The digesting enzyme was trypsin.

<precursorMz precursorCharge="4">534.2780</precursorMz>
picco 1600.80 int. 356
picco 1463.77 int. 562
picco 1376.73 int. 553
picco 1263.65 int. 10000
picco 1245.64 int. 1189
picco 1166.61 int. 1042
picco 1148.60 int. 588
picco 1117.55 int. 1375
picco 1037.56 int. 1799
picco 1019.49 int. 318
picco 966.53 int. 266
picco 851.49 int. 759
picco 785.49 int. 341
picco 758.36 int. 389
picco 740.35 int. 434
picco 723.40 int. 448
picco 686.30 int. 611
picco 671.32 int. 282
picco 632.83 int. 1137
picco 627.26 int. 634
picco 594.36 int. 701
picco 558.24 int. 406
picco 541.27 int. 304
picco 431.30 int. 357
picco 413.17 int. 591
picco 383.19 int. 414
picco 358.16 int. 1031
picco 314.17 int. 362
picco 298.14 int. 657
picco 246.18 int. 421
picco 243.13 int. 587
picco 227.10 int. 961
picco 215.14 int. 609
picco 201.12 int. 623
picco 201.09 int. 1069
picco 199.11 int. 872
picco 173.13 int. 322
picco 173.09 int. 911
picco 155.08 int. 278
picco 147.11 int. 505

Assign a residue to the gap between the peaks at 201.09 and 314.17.
The two peaks differ by 113.08; this matches leucine or isoleucine (L/I), residue mass 113.08.

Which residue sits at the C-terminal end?
Lysine (K)

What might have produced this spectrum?
AELEDLSLPEADKEYGKVK (99%)

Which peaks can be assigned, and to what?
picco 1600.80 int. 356 unassigned
picco 1463.77 int. 562 y13
picco 1376.73 int. 553 y12
picco 1263.65 int. 10000 y11
picco 1245.64 int. 1189 y11-H2O
picco 1166.61 int. 1042 y10
picco 1148.60 int. 588 y10-H2O
picco 1117.55 int. 1375 unassigned
picco 1037.56 int. 1799 y9
picco 1019.49 int. 318 unassigned
picco 966.53 int. 266 y8
picco 851.49 int. 759 y7
picco 785.49 int. 341 unassigned
picco 758.36 int. 389 b7
picco 740.35 int. 434 b7-H2O
picco 723.40 int. 448 y6
picco 686.30 int. 611 unassigned
picco 671.32 int. 282 b6
picco 632.83 int. 1137 unassigned
picco 627.26 int. 634 unassigned
picco 594.36 int. 701 y5
picco 558.24 int. 406 b5
picco 541.27 int. 304 unassigned
picco 431.30 int. 357 y4
picco 413.17 int. 591 internal PEAD
picco 383.19 int. 414 unassigned
picco 358.16 int. 1031 internal LED
picco 314.17 int. 362 b3
picco 298.14 int. 657 internal PEA
picco 246.18 int. 421 y2
picco 243.13 int. 587 internal EL
picco 227.10 int. 961 internal PE
picco 215.14 int. 609 internal EL-CO
picco 201.12 int. 623 internal LS
picco 201.09 int. 1069 b2
picco 199.11 int. 872 internal PE-CO
picco 173.13 int. 322 internal LS-CO
picco 173.09 int. 911 a2
picco 155.08 int. 278 unassigned
picco 147.11 int. 505 y1

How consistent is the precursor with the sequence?
From the calculated m/z, 534.2783, an error of -0.6 ppm follows.